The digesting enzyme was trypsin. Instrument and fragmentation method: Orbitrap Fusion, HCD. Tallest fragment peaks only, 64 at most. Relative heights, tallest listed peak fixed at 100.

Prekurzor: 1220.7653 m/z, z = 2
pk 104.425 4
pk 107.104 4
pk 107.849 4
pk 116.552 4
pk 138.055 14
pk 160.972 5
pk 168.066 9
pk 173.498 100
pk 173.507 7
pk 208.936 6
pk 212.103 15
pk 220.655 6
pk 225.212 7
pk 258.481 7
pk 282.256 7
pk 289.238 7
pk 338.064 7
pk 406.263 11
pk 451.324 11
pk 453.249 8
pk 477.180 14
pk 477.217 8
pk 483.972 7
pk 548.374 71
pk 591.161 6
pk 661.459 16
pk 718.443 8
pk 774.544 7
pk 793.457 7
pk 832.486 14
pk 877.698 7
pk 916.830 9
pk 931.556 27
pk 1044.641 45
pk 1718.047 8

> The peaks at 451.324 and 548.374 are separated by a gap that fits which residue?
The gap amounts to 97.050; the matching residue is proline (P) at residue mass 97.053.

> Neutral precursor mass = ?
In daltons, 2439.516, from (m/z − 1.00728) × 2.

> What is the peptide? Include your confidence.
{"(tmtpro)-TIAQGGVLPNIQAVLLPK(tmtpro)": "99%"}

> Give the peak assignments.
[(451.324, "y1 +K(tmtpro)"), (548.374, "y2 +P"), (661.459, "y3 +L"), (774.544, "y4 +L"), (406.263, "b1 +(tmtpro)-T"), (718.443, "b4 +IAQ"), (832.486, "b6 +GG"), (931.556, "b7 +V"), (1044.641, "b8 +L"), (212.103, "int(PN)"), (453.249, "int(PNIQ)")]

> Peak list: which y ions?
y1, y2, y3 and y4.

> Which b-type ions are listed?
b1, b4, b6, b7 and b8.

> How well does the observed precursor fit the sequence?
Against the calculated m/z of 1220.7610, the error is +3.5 ppm.

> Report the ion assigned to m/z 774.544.
m/z 774.544, ion y4, the last 4 residues (LLPK), charge 1+.